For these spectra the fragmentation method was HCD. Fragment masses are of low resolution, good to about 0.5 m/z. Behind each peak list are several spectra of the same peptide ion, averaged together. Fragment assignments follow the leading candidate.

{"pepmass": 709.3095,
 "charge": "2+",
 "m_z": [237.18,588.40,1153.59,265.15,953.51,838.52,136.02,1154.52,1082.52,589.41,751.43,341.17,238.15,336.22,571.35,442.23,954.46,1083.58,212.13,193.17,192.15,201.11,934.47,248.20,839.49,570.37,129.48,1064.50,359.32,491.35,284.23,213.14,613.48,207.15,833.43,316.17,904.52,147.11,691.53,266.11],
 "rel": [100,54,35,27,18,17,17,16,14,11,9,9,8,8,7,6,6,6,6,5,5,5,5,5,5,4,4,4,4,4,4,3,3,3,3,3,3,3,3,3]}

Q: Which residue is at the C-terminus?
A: K = lysine.

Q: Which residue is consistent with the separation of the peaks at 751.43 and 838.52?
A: The distance between the peaks is 87.09, which fits the residue mass of serine (S), 87.03.

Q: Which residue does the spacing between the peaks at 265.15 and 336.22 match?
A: They sit 71.07 apart, and that matches alanine (A) (residue mass 71.04).

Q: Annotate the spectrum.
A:
  147.11 y1+
  248.20 y2+
  491.35 y4+
  588.40 y5+
  751.43 y6+
  838.52 y7+
  953.51 y8+
  1082.52 y9+
  1153.59 y10+
  265.15 b2+
  336.22 b3+
  359.32 y3-H2O+
  570.37 y5-H2O+
  571.35 y5-NH3+
  1064.50 y9-H2O+
  237.18 a2+
  136.02 Y immonium
  589.41 y5+ M+1
  839.49 y7+ M+1
  954.46 y8+ M+1
  1083.58 y9+ M+1
  1154.52 y10+ M+1

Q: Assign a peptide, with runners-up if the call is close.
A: TYAEDSYPNETK
Match probability: 0.99

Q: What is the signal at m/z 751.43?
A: The identity of the m/z 751.43 peak is y6+: the last 6 residues (YPNETK), charge 1+.

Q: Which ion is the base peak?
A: m/z 237.18: a2+, the first 2 residues (TY), charge 1+, minus CO.

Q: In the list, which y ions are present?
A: y1, y2, y4, y5, y6, y7, y8, y9 and y10.

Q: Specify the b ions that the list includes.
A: b2 and b3.